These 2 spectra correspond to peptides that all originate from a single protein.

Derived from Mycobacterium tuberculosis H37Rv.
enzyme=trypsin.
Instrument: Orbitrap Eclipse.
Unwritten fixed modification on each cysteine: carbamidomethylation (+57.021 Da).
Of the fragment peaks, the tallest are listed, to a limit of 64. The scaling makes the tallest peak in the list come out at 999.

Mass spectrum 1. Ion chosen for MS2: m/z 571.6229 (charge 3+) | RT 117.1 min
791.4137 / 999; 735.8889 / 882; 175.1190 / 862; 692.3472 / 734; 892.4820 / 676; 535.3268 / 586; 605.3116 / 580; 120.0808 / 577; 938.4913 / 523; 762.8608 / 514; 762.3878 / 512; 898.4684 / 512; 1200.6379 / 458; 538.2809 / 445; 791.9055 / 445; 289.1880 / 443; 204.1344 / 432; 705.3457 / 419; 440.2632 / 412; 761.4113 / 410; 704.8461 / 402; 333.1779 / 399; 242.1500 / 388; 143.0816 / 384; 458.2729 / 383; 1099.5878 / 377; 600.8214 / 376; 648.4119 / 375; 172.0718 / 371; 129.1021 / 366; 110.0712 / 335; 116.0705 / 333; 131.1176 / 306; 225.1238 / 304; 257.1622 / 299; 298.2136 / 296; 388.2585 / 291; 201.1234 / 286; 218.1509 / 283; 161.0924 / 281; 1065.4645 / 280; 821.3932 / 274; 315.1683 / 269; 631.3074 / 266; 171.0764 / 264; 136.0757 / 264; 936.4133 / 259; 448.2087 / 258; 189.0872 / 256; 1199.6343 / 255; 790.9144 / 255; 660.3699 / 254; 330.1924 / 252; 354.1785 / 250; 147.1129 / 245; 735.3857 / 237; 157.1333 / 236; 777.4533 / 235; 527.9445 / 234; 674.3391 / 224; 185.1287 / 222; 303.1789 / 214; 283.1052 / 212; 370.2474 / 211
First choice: RLTSM(+15.99)SEDELFVAAK (prob. 99%)
Assigned peaks:
791.4137 / 999 (?); 735.8889 / 882 (?); 175.1190 / 862 (?); 692.3472 / 734 (b6); 892.4820 / 676 (y8); 535.3268 / 586 (y5); 605.3116 / 580 (b5); 120.0808 / 577 (immonium F); 938.4913 / 523 (?); 762.8608 / 514 (?); 762.3878 / 512 (?); 898.4684 / 512 (?); 1200.6379 / 458 (?); 538.2809 / 445 (?); 791.9055 / 445 (?); 289.1880 / 443 (y3); 204.1344 / 432 (?); 705.3457 / 419 (?); 440.2632 / 412 (b4-H2O); 761.4113 / 410 (?); 704.8461 / 402 (?); 333.1779 / 399 (?); 242.1500 / 388 (int VAA); 143.0816 / 384 (?); 458.2729 / 383 (b4); 1099.5878 / 377 (?); 600.8214 / 376 (?); 648.4119 / 375 (y6); 172.0718 / 371 (?); 129.1021 / 366 (y1-H2O); 110.0712 / 335 (?); 116.0705 / 333 (?); 131.1176 / 306 (?); 225.1238 / 304 (?); 257.1622 / 299 (?); 298.2136 / 296 (?); 388.2585 / 291 (y4); 201.1234 / 286 (y2-NH3); 218.1509 / 283 (y2); 161.0924 / 281 (?); 1065.4645 / 280 (b9); 821.3932 / 274 (b7); 315.1683 / 269 (?); 631.3074 / 266 (?); 171.0764 / 264 (?); 136.0757 / 264 (?); 936.4133 / 259 (b8); 448.2087 / 258 (?); 189.0872 / 256 (?); 1199.6343 / 255 (?); 790.9144 / 255 (?); 660.3699 / 254 (?); 330.1924 / 252 (?); 354.1785 / 250 (?); 147.1129 / 245 (y1); 735.3857 / 237 (?); 157.1333 / 236 (?); 777.4533 / 235 (y7); 527.9445 / 234 (?); 674.3391 / 224 (b6-H2O); 185.1287 / 222 (?); 303.1789 / 214 (?); 283.1052 / 212 (?); 370.2474 / 211 (y4-H2O)

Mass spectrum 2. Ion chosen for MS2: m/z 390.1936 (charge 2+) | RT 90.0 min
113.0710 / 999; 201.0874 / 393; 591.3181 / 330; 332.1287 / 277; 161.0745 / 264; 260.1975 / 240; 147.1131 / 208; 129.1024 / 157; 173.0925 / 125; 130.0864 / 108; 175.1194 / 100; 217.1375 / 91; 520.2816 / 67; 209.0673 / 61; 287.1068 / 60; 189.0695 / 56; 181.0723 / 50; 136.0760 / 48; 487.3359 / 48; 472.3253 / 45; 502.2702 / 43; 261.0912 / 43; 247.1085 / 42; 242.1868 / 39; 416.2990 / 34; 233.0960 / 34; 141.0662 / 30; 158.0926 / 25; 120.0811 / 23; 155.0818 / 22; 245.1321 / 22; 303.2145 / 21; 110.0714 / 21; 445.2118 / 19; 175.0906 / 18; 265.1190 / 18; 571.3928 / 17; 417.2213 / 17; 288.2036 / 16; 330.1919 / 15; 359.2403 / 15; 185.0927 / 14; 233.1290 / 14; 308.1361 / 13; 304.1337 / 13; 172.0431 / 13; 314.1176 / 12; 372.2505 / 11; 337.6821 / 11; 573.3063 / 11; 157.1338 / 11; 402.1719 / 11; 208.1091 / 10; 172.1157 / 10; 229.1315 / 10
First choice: GMAEMLK (prob. 98%)
Assigned peaks:
113.0710 / 999 (?); 201.0874 / 393 (?); 591.3181 / 330 (y5); 332.1287 / 277 (int MAE); 161.0745 / 264 (a2); 260.1975 / 240 (y2); 147.1131 / 208 (y1); 129.1024 / 157 (y1-H2O); 173.0925 / 125 (?); 130.0864 / 108 (y1-NH3); 175.1194 / 100 (?); 217.1375 / 91 (?); 520.2816 / 67 (y4); 209.0673 / 61 (?); 287.1068 / 60 (?); 189.0695 / 56 (b2); 181.0723 / 50 (?); 136.0760 / 48 (?); 487.3359 / 48 (?); 472.3253 / 45 (?); 502.2702 / 43 (y4-H2O); 261.0912 / 43 (?); 247.1085 / 42 (?); 242.1868 / 39 (y2-H2O); 416.2990 / 34 (?); 233.0960 / 34 (?); 141.0662 / 30 (?); 158.0926 / 25 (?); 120.0811 / 23 (?); 155.0818 / 22 (?); 245.1321 / 22 (?); 303.2145 / 21 (?); 110.0714 / 21 (?); 445.2118 / 19 (int AEML); 175.0906 / 18 (?); 265.1190 / 18 (?); 571.3928 / 17 (?); 417.2213 / 17 (?); 288.2036 / 16 (?); 330.1919 / 15 (?); 359.2403 / 15 (?); 185.0927 / 14 (?); 233.1290 / 14 (?); 308.1361 / 13 (?); 304.1337 / 13 (?); 172.0431 / 13 (?); 314.1176 / 12 (int MAE-H2O); 372.2505 / 11 (?); 337.6821 / 11 (?); 573.3063 / 11 (y5-H2O); 157.1338 / 11 (?); 402.1719 / 11 (?); 208.1091 / 10 (?); 172.1157 / 10 (?); 229.1315 / 10 (?)

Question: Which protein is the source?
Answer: Pyridoxal 5'-phosphate synthase subunit PdxS (pdxS, P9WII9).

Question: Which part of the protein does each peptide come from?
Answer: GMAEMLK (17-23), RLTSMSEDELFVAAK (178-192).

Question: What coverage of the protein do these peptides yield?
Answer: 22 of 299 amino acid residues (7%).